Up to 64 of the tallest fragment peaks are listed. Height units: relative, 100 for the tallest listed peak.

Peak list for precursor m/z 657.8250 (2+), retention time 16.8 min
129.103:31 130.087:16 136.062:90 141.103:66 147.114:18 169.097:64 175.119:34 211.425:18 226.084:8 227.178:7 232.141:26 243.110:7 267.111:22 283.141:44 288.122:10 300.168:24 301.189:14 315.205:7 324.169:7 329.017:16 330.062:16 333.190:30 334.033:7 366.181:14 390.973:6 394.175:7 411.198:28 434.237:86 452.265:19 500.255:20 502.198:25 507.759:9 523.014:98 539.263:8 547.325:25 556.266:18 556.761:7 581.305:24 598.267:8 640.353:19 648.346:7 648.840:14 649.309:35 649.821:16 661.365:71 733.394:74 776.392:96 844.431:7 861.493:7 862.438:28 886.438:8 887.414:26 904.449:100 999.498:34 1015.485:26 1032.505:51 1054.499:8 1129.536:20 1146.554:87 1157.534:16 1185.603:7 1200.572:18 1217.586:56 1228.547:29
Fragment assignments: y1 at 175.12, y2 at 232.14, y3 at 333.19, y4 at 434.24, y5 at 547.33, y6 at 661.37, y7 at 776.39, y8 at 904.45, y9 at 1032.51, y10 at 1146.55, y11 at 1217.59, b2 at 169.10, b3 at 283.14, b4 at 411.20, b5 at 539.26, y8-H2O at 886.44, y9-NH3 at 1015.49, y9-H2O++ at 507.76, y10-NH3 at 1129.54, y11-NH3 at 1200.57, b4-NH3 at 394.18, a2 at 141.10, p-NH3++ at 649.31, int. NQ at 243.11
Top hit: PANQQDNITTGR
Assignment confidence: 0.99
Alternatives: n/a
PTMs: none
Monoisotopic mass: 1313.6324 Da
Matched intensity: 54%
Protein match: CTP synthase (pyrG, Q57D05)
Position in protein: 82-93
Residues whose order the peaks leave open: none

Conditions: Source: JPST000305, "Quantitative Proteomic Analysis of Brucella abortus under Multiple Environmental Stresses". The sample was prepared from Brucella abortus. Conditions of this sample: strain: 104-M; material: cells. Protein cleavage by trypsin. Instrument of acquisition: Q Exactive.